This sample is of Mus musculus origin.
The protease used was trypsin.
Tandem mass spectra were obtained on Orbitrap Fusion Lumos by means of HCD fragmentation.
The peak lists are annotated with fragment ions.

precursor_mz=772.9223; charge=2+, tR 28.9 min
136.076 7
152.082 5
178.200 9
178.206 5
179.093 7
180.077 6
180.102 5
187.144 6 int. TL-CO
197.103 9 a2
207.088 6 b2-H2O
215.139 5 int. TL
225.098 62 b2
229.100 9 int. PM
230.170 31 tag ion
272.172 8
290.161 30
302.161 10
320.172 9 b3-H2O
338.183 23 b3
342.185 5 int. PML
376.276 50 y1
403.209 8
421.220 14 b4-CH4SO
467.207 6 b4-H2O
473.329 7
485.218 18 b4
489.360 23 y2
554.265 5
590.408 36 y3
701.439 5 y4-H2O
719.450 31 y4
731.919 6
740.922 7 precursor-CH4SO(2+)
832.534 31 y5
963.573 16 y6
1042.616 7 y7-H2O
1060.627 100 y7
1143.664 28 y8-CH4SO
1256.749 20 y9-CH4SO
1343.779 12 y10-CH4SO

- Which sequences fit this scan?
  HSLM(+15.99)PMLETLK(+229.16) (99%)